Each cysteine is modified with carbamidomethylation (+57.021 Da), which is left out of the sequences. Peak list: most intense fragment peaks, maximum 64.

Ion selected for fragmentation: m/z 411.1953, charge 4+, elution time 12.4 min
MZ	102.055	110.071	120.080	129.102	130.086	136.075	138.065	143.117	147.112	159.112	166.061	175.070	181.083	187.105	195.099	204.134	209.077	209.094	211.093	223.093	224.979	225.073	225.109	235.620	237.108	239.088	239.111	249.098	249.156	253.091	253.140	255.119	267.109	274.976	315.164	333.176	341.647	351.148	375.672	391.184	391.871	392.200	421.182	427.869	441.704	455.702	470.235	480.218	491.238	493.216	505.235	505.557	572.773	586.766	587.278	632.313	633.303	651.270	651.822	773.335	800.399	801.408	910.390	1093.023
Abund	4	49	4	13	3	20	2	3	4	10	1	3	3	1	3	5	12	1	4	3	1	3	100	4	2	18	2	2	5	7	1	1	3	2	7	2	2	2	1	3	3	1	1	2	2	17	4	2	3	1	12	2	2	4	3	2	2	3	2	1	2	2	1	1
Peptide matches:
  HDSEGRVEVYHEGK | high
Modifications: none
Molecular formula: C69H104N22O25
Calculated mass: 1640.7543 Da
Error: -1.3 ppm
Explained intensity: 44%
Protein match: Galectin-3-binding protein (LG3BP, B5X3W8)
Organism: Salmo salar
Neutral mass: 1640.752 Da
Interpreted peaks:
ion	m/z
immonium E	102.06
immonium H	110.07
y1-H2O	129.10
y1-NH3	130.09
immonium Y	136.08
y1	147.11
y2-NH3	187.11
y2	204.13
y4 2+	235.62
b2	253.09
y3-H2O	315.16
y3	333.18
b6 2+	341.65
b7 2+	391.18
y10 3+	391.87
b8 2+	455.70
y4	470.24
b12 3+	480.22
b9 2+	505.24
b10 2+	586.77
y5	633.30
y11 2+	651.82
b8	910.39

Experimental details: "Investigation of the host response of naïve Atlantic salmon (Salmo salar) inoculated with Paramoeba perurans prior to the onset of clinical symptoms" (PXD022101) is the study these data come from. Sample organism: Salmo salar. Recorded for this sample: material: blood serum. enzyme=trypsin. MS2 spectra: HCD, acquired on Q Exactive.